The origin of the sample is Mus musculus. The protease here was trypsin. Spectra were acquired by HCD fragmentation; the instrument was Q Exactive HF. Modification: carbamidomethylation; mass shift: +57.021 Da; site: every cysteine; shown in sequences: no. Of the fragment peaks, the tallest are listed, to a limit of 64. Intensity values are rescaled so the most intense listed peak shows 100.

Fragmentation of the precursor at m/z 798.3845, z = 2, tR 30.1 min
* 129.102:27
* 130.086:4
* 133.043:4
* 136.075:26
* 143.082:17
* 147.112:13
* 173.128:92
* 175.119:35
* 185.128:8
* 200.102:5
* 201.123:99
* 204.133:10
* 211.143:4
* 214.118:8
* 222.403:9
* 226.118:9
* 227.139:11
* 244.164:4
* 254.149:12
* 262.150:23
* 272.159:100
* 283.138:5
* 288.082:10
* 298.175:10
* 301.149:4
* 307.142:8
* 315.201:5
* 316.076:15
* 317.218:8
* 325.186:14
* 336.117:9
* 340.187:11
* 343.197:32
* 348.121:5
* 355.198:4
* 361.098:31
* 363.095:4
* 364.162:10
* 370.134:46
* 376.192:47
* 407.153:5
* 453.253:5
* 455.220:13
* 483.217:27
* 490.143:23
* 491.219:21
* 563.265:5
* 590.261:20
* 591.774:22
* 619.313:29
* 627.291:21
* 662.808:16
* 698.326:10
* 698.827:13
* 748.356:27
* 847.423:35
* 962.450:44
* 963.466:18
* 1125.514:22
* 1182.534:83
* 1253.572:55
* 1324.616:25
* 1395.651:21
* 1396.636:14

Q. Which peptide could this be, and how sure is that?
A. SLAAAGYDVEKN(deam)NSR
Assignment confidence: 0.95

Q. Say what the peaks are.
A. 272.159 is b3, 201.123 is b2, 173.128 is a2, 1182.534 is y10, 1253.572 is y11, 376.192 is y3, 962.450 is y8, 175.119 is y1, 847.423 is y7, 343.197 is b4, 619.313 is y5, 748.356 is y6, 136.075 is imm Y, 1324.616 is y12, 262.150 is y2, 591.774 is y10 2+, 1125.514 is y9, 627.291 is y11 2+, 1395.651 is y13, 491.219 is y4, 143.082 is AA internal, 662.808 is y12 2+, 325.186 is b4-H2O, 698.827 is y13 2+ iso1, 254.149 is b3-H2O, 698.326 is y13 2+, 336.117 is GYD internal, 185.128 is LA internal, 214.118 is AAA internal, 407.153 is AGYD internal, 200.102 is AAG internal, 563.265 is y9 2+, 315.201 is a4, 244.164 is a3

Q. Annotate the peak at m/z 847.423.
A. The peak at m/z 847.423 comes from y7, that is, the last 7 residues (VEKNNSR), charge 1+.

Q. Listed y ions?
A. y1, y2, y3, y4, y5, y6, y7, y8, y9, y10, y11, y12 and y13.

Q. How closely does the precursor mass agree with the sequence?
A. The expected m/z is 798.3866, making the error -2.7 ppm.

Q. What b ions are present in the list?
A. b2, b3 and b4.